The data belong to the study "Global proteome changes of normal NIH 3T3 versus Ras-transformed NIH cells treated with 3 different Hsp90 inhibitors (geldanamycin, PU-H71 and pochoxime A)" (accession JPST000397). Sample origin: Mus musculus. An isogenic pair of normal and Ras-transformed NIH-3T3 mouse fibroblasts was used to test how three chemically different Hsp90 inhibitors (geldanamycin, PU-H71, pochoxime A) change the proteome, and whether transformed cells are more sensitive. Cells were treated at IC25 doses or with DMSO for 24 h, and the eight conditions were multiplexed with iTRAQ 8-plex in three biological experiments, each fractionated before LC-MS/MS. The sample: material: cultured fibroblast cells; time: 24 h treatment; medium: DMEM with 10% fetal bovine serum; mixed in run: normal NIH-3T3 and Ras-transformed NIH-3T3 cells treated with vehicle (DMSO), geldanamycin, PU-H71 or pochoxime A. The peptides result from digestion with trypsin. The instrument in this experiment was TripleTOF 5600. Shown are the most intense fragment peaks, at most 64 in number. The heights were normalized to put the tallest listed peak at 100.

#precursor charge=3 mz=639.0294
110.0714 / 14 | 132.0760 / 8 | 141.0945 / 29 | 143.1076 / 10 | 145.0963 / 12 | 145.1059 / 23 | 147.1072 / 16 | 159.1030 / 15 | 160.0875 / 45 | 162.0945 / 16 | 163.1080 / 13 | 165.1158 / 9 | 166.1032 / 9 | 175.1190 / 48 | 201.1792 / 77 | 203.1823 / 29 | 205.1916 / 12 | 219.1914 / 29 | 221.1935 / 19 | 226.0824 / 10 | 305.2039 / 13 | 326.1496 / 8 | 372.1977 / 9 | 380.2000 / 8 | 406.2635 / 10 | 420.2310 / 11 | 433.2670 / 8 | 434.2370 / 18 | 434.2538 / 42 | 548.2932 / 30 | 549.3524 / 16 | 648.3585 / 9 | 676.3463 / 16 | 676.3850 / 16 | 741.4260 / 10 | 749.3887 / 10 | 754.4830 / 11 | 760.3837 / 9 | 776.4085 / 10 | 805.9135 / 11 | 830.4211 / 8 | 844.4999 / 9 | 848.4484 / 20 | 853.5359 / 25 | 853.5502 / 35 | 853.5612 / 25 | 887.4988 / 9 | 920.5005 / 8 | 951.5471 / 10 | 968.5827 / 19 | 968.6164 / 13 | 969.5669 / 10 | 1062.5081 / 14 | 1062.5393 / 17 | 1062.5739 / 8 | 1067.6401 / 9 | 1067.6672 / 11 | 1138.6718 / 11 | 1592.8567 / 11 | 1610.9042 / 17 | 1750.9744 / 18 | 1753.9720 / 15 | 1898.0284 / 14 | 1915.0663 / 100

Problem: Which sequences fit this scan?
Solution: {"[+304.2054]-ENQTAVDVFK[+304.2054]R": "99%"}

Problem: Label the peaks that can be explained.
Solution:
mz,ion
175.1190,y1
434.2538,b1
548.2932,b2
853.5612,y4
848.4484,b5
968.5827,y5
1062.5393,b7
676.3463,b3
1138.6718,y7
754.4830,y3
406.2635,a1
741.4260,y10^2
951.5471,y5-NH3
1067.6401,y6
648.3585,a3
760.3837,b4-NH3
830.4211,b5-H2O

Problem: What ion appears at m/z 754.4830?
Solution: Ion y3 is the peak at m/z 754.4830: the last 3 residues (FKR), charge 1+.

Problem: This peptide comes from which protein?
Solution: GTP-binding protein Rheb (Rheb, Q921J2), residues 152 to 162.

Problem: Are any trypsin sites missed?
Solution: After K10; 1 in total.

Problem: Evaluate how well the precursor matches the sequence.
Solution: The calculated m/z comes out at 639.0334, for an error of -6.3 ppm.